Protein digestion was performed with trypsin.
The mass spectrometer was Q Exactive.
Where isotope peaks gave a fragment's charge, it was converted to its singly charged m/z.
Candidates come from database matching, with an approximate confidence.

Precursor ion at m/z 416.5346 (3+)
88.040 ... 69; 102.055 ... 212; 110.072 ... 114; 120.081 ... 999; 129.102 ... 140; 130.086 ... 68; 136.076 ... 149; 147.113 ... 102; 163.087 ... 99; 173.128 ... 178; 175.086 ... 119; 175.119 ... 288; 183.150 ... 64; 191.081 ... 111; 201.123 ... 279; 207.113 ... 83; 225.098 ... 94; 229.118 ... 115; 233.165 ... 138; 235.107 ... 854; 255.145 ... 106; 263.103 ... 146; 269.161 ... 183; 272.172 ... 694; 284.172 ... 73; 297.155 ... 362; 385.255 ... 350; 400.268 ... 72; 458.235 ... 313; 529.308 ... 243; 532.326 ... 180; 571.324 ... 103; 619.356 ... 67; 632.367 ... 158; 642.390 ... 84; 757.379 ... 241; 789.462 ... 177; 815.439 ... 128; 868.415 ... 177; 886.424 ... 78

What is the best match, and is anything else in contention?
DFVEGEISSHK 99%

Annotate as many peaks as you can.
m/z 147.113: y1
m/z 284.172: y2
m/z 458.235: y4
m/z 571.324: y5
m/z 757.379: y7
m/z 886.424: y8
m/z 263.103: b2
m/z 129.102: y1-18
m/z 130.086: y1-17
m/z 868.415: y8-18
m/z 88.040: a1
m/z 235.107: a2
m/z 173.128: int IS-28
m/z 201.123: int IS
m/z 225.098: int SH
m/z 229.118: int VE
m/z 102.055: immonium E
m/z 110.072: immonium H
m/z 120.081: immonium F

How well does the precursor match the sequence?
Using the theoretical m/z of 416.5349, one obtains an error of -0.8 ppm.